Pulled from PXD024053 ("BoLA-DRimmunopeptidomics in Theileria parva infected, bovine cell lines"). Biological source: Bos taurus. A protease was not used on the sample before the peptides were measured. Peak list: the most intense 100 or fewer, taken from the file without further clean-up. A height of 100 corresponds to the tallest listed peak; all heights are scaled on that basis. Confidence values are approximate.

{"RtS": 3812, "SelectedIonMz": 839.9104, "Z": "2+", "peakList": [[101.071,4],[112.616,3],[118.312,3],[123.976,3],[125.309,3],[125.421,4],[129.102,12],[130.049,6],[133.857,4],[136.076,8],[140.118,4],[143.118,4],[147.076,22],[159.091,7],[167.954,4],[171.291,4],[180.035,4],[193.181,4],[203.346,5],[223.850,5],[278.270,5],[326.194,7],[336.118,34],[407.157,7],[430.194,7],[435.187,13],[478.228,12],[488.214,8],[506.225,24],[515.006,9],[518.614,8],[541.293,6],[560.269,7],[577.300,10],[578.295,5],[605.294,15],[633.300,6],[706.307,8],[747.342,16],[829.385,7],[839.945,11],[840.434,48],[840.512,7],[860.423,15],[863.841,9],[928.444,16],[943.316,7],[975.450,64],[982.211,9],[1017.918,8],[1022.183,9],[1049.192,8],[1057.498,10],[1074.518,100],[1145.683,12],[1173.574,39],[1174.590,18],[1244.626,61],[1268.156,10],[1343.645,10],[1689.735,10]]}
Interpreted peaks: y1 +Q at 147.076, y5 at 633.300, y6 +N at 747.342, y7 +L at 860.423, y8 +D at 975.450, y9 +V at 1074.518, y10 +V at 1173.574, y11 +A at 1244.626, b3 +GYD at 336.118, b4 +V at 435.187, b5 +A at 506.225, b6 +V at 605.294, y1-NH3 at 130.049, y9-NH3 at 1057.498, y10-H2O^2 at 578.295, b5-H2O at 488.214, a5 at 478.228, a6 at 577.300, imm(Q) at 101.071, imm(Y) at 136.076, imm(W) at 159.091
Sequence: GYDVAVVDLNKDGWQ
How sure: high, 99%
Chemical formula: C75H111N19O25
Monoisotopic mass: 1677.7999 Da
Precursor mass error: +3.8 ppm
Explained intensity: 59%
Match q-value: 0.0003
Source protein: Integrin alpha-6 (ITGA6, E1BFQ6)
Position in protein: 356-370
Organism: Bos taurus
Neutral mass: 1677.806 Da
Residues the ladder does not order: G1-D3, K11-W14